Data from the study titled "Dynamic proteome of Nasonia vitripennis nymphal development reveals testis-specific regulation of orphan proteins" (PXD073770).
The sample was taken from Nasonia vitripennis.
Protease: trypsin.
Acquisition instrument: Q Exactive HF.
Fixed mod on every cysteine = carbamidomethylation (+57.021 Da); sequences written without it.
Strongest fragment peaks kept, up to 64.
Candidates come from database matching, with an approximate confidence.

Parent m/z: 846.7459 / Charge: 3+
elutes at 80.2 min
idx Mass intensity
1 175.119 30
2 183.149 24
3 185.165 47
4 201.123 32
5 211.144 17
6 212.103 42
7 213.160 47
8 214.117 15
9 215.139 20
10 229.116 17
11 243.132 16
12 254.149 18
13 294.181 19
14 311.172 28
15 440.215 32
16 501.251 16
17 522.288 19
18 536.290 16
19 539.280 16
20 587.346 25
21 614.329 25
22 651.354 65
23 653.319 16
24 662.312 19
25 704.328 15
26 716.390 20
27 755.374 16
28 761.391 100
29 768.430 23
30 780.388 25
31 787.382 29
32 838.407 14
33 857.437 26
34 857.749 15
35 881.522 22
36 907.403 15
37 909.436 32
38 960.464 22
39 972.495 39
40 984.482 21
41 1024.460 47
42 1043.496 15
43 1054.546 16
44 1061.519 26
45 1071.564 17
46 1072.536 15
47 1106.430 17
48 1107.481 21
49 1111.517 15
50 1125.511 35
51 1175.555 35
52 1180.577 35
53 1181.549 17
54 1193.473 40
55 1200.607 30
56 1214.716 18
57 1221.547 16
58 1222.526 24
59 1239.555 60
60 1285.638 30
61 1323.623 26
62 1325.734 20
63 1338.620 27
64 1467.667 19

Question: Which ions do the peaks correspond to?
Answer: [(294.181, "y2 +FK"), (651.354, "y5 +PM(ox)L"), (780.388, "y6 +E"), (909.436, "y7 +E"), (1024.460, "y8 +D"), (1125.511, "y9 +T"), (1239.555, "y10 +N"), (1338.620, "y11 +V"), (1467.667, "y12 +E"), (501.251, "b4"), (614.329, "b5 +L"), (761.391, "b6 +F"), (972.495, "b8 +PN"), (1071.564, "b9 +V"), (536.290, "b9++"), (1200.607, "b10 +E"), (960.464, "y8-CH4SO"), (1061.519, "y9-CH4SO"), (1175.555, "y10-CH4SO"), (1221.547, "y10-H2O"), (1222.526, "y10-NH3"), (1054.546, "b9-NH3"), (311.172, "PNV internal"), (440.215, "PNVE internal"), (539.280, "PNVEV internal")]

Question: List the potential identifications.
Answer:
1. WGKELFPNVEVNTDEEPM(ox)LFK (0.99)

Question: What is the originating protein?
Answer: Ubiquitin carboxyl-terminal hydrolase (A0A7M7IR85), residues 10 to 30 (shared; other genes: 1).